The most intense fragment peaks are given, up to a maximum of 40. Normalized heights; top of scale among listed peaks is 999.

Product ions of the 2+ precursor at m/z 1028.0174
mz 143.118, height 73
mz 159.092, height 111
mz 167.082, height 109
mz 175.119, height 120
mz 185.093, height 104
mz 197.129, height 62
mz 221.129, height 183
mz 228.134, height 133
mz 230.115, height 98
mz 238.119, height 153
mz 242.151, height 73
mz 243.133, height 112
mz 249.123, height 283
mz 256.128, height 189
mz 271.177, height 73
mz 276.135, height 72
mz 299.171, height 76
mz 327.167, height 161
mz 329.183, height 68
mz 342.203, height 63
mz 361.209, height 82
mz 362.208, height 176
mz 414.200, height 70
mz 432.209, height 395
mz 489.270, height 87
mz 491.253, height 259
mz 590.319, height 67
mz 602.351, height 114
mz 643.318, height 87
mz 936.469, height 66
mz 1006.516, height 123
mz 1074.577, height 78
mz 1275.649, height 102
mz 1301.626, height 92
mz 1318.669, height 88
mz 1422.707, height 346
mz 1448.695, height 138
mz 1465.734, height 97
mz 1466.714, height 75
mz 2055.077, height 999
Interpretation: TFIEVFDEEATK[Carbamyl]LQDVK (highly likely, 90%)
Modifications: carbamylation on K12; Formula: C92H143N21O32; Theoretical neutral mass: 2054.0208 Da; Observed mass: 2054.020 Da; Residues the ladder does not order: T1-F2, D7-E8, E9-K12, D15-K17
Matched peaks:
y(3)+ 361.209
y(4)+ 489.270
y(5)+ 602.351
y(9)+ 1074.577
y(11)+ 1318.669
y(12)+ 1465.734
b(2)+ 249.123
b(3)+ 362.208
b(4)+ 491.253
b(5)+ 590.319
y(11)-NH3+ 1301.626
y(12)-NH3+ 1448.695
a(2)+ 221.129
int. IEV 342.203
y(12)+ 13C 1466.714

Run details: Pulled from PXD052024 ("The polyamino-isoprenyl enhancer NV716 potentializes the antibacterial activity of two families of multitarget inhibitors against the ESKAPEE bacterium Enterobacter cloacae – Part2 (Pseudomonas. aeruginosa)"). Sample organism: Pseudomonas aeruginosa BWHPSA046. The sample: strain: PAO1; material: total cell lysate; extract: streptavidin enrichment of desthiobiotin-clicked proteins. Proteolysis: trypsin. These spectra were measured on Q Exactive Plus. Processing: isotope clusters collapsed and converted to charge 1; other peaks left as measured.